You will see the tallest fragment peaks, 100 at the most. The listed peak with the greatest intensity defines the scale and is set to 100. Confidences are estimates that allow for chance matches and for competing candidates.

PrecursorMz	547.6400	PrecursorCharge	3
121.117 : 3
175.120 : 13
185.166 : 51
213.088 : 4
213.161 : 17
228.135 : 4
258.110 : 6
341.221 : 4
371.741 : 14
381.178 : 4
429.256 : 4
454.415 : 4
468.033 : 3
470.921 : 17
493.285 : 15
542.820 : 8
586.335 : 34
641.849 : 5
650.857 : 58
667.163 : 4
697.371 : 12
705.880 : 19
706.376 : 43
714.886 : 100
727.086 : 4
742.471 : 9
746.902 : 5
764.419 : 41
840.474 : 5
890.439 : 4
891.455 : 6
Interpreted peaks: [(175.120, "y(1)"), (185.166, "a(2)"), (213.161, "b(2)"), (228.135, "VQ internal"), (258.110, "QE internal"), (341.221, "b(3)"), (371.741, "y(6)++"), (429.256, "y(7)++"), (493.285, "y(8)++"), (542.820, "y(9)++"), (586.335, "y(10)++"), (641.849, "y(11)-H2O++"), (650.857, "y(11)++"), (705.880, "y(12)-H2O++"), (706.376, "y(12)-NH3++"), (714.886, "y(12)++"), (742.471, "y(6)"), (764.419, "y(13)++"), (840.474, "y(7)-NH3")]
Leading candidate: IVQESVQDLQVARR, confident, 99%
Modified residues: none
Molecular formula: C69H121N23O23
Calculated mass: 1639.9006 Da
Precursor mass error: -1.5 ppm
Explained intensity: 86%
Bond coverage: 9 of 13
Organism: Trichoplusia ni
Measured neutral mass: 1639.898 Da
Order not shown by the fragments: L9-R13

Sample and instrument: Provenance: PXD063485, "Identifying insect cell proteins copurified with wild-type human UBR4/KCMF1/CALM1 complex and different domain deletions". Taxonomy: Trichoplusia ni. The sample: strain: High Five cells; material: purified recombinant human UBR4/KCMF1/CALM1 complex with copurified insect proteins; extract: HisTrap affinity and size-exclusion purification. The peptides result from digestion with trypsin. How were the spectra acquired? On Orbitrap Exploris 480, using HCD.